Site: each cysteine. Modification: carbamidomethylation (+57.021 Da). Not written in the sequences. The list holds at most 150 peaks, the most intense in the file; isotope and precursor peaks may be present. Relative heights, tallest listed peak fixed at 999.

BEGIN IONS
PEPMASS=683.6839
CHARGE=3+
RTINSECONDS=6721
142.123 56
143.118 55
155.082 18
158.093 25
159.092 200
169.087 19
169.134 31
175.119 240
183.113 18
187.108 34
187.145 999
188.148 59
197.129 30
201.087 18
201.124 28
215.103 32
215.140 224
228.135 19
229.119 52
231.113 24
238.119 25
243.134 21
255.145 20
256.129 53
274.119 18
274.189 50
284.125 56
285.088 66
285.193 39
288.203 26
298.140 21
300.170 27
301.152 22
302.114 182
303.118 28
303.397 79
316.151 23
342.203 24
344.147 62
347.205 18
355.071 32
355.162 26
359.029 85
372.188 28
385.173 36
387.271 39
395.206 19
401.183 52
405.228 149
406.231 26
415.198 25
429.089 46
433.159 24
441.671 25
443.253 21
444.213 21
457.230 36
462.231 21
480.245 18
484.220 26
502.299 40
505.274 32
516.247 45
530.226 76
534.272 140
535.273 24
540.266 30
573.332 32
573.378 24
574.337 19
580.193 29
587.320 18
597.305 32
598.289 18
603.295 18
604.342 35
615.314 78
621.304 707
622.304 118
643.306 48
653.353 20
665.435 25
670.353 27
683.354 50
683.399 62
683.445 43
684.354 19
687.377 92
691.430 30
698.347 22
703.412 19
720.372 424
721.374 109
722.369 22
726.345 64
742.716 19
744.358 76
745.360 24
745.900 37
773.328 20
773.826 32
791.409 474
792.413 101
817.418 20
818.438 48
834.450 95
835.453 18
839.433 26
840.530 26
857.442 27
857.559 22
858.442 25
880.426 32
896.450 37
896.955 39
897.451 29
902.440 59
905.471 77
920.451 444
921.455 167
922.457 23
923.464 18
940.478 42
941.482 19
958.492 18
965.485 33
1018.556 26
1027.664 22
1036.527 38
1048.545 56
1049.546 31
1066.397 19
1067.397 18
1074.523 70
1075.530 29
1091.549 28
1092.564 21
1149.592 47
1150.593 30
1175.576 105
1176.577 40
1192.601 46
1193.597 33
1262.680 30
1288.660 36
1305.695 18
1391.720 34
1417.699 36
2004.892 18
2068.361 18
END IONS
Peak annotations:
175.119 y1
274.189 y2
405.228 y3
534.272 y4
621.304 y5
720.372 y6
791.409 y7
920.451 y8
1091.549 y9
1192.601 y10
1305.695 y11
653.353 y11++
215.140 b2
516.247 b4
615.314 b5
744.358 b6
857.442 b7
958.492 b8
158.093 y1-NH3
603.295 y5-H2O
902.440 y8-H2O
1074.523 y9-NH3
1175.576 y10-NH3
1288.660 y11-NH3
1417.699 y12-NH3
965.485 y16-H2O++
197.129 b2-H2O
597.305 b5-H2O
726.345 b6-H2O
839.433 b7-H2O
940.478 b8-H2O
187.145 a2
587.320 a5
187.108 internal-VS
201.087 internal-EA
201.124 internal-VE-CO
215.103 internal-DV
229.119 internal-VE
243.134 internal-EL
274.119 internal-WD-CO
298.140 internal-VSE-H2O
300.170 internal-IW
301.152 internal-K[+43.0058]E
302.114 internal-WD
316.151 internal-VSE
342.203 internal-VEL
344.147 internal-DVE
372.188 internal-K[+43.0058]EA
401.183 internal-WDV
415.198 internal-IWD
443.253 internal-VELT
457.230 internal-DVEL
530.226 internal-WDVE
159.092 imm(W)
188.148 a2 isotope
303.118 internal-WD isotope
406.231 y3 isotope
535.273 y4 isotope
622.304 y5 isotope
721.374 y6 isotope
745.360 b6 isotope
792.413 y7 isotope
858.442 b7 isotope
921.455 y8 isotope
922.457 y8 2nd isotope
923.464 y8 3rd isotope
941.482 b8-H2O isotope
1075.530 y9-NH3 isotope
1176.577 y10-NH3 isotope
1193.597 y10 isotope
First choice: TIWDVELTK[+43.0058]EAVSEMVR
How sure: 90%
Calculated mass: 2048.0248 Da
Share of listed intensity explained: 71%
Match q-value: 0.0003
Order not shown by the fragments: T1-I2, W3-D4

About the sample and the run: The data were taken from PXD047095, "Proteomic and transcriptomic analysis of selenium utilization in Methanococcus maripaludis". Species sampled: Methanococcus maripaludis. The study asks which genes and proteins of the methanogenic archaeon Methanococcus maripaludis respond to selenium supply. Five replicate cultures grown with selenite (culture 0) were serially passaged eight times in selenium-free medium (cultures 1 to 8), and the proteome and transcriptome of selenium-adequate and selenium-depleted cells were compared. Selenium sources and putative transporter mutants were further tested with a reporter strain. Conditions of this sample: strain: JJ (DSM 2067); genome: CP026606; material: cells; medium: McSe medium. Enzymatic digestion was performed using trypsin. Fragmentation was carried out by HCD, with Q Exactive as the instrument.